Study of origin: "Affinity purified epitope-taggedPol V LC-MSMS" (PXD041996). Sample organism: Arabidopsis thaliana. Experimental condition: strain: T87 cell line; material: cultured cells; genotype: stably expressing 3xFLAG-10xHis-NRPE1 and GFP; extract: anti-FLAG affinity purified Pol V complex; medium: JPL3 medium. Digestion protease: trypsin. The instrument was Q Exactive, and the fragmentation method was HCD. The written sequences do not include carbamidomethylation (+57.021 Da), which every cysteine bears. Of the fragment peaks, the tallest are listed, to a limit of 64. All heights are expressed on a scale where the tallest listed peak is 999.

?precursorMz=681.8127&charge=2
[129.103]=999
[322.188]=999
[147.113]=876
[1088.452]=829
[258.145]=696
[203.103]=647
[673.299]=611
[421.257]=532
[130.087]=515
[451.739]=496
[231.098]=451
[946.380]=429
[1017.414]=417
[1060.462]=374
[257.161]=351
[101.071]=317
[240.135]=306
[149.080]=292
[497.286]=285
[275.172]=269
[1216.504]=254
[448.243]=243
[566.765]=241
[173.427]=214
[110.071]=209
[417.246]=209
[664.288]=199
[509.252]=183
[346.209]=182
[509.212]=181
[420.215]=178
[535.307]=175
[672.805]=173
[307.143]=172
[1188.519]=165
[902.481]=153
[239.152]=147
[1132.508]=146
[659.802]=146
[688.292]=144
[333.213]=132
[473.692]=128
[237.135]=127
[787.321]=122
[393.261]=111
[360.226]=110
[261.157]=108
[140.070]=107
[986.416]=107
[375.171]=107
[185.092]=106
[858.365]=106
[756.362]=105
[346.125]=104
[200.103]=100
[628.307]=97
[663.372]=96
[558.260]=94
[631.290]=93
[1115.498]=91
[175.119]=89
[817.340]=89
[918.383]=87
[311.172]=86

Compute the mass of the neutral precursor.
The calculation (m/z − 1.00728) × 2 returns 1361.611 Da.

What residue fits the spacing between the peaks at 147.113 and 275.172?
The gap amounts to 128.059; the matching residue is glutamine (Q) at residue mass 128.059.

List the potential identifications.
TEDDAREEAAQK
How sure: firm, 99%

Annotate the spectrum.
Q immonium at 101.07, y1-H2O at 129.10, y1-NH3 at 130.09, y1 at 147.11, internal AQ at 200.10, a2 at 203.10, b2 at 231.10, y2-H2O at 257.16, y2-NH3 at 258.15, y2 at 275.17, b3 at 346.13, y3 at 346.21, y4 at 417.25, y8^2 at 451.74, b8^2 at 473.69, b9^2 at 509.21, y9^2 at 509.25, y10^2 at 566.77, y11^2 at 631.29, prec-H2O^2 at 672.81, prec-NH3^2 at 673.30, b6 at 688.29, b7 at 817.34, a8 at 918.38, b8 at 946.38, b9 at 1017.41, a10 at 1060.46, b10 at 1088.45, y10-NH3 at 1115.50, a11 at 1188.52, b11 at 1216.50

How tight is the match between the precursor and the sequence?
Error +3.6 ppm vs. calculated m/z 681.8102.

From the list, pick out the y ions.
y1, y2, y3, y4, y8, y9, y10 and y11.

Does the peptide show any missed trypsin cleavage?
1 (after R6).